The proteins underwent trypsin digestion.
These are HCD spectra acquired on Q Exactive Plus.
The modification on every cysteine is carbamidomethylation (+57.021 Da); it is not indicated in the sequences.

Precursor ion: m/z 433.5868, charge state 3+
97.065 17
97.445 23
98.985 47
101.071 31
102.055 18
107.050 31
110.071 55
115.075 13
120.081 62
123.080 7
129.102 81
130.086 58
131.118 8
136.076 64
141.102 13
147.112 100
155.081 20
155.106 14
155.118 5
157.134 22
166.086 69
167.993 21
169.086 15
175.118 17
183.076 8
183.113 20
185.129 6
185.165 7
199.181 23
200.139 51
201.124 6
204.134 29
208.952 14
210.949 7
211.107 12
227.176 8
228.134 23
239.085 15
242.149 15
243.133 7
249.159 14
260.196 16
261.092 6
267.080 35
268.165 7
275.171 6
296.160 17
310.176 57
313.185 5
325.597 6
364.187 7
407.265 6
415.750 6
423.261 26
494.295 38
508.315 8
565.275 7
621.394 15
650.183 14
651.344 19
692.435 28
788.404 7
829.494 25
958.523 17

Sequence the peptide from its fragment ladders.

The precursor m/z of 433.5868 at charge 3+ translates to a neutral mass of 1297.739 Da.

y-ion ladder, read starting at the C-terminus, from H2O plus a proton (19.018):
y1 147.112: +128.094 = K
y2 260.196: +113.084 = L/I
y3 407.265: +147.069 = F
y4 508.315: +101.050 = T
y5 621.394: +113.079 = L/I
y6 692.435: +71.041 = A
y7 829.494: +137.059 = H
y8 958.523: +129.029 = E
Intact peptide (MH+) less the final y ion: 340.22 = a stretch of undetermined residues

From these steps alone: [340.22]EHALTFLK. L = Leu or Ile.

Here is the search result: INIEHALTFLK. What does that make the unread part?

- INI: calculated 340.211, observed 340.22
Calculated mass 1297.739 Da; observed 1297.739 Da.

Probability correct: 0.99
Peak labels: 147.112: y1 | 129.102: y1-H2O | 120.081: imm(F) | 130.086: y1-NH3 | 110.071: imm(H) | 200.139: a2 | 204.134: y3²⁺ | 692.435: y6 | 829.494: y7 | 228.134: b2 | 102.055: imm(E) | 958.523: y8 | 260.196: y2 | 621.394: y5 | 211.107: b2-NH3 | 508.315: y4 | 407.265: y3